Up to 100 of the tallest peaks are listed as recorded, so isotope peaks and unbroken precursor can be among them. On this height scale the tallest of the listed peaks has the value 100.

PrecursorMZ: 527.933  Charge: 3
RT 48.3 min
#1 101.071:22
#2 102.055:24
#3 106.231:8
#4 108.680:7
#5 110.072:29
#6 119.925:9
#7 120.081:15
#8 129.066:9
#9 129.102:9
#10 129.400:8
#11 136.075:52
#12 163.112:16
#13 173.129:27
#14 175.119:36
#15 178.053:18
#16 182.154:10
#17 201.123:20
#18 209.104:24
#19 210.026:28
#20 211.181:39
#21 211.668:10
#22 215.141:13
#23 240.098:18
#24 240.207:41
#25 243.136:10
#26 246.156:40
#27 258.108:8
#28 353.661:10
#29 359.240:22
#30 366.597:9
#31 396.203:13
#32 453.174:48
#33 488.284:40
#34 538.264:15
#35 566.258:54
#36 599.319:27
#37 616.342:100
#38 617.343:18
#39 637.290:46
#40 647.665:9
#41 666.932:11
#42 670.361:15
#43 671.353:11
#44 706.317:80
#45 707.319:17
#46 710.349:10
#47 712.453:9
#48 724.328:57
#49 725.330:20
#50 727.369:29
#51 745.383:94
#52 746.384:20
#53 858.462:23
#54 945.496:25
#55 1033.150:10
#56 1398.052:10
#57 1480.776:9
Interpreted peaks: y1 +R (175.119); y2 +A (246.156); y3 +L (359.240); y4 +E (488.284); y5 +Q (616.342); y6 +E (745.383); y7 +L (858.462); y8 +S (945.496); b2 +HA (209.104); b4 +ED (453.174); b5 +L (566.258); b6 +A (637.290); b7 +S (724.328); y5-NH3 (599.319); y6-H2O (727.369); b7-H2O (706.317); b7-H2O^2 (353.661); a5 (538.264); int SL-CO (173.129); int SL (201.123); int LE-CO (215.141); int EQ-H2O (240.098); int LE (243.136); int EQ (258.108); immonium Q (101.071); immonium E (102.055); immonium H (110.072); y5 13C (617.343); b7-H2O 13C (707.319); b7 13C (725.330); y6 13C (746.384)
Top candidate: HAEDLASLEQELAR
ID confidence: secure, 99%
Modified residues: none
Chemical formula: C66H108N20O25
Calculated mass: 1580.7794 Da
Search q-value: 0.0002

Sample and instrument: The proteins underwent trypsin digestion. Fragmentation: HCD; instrument: Q Exactive.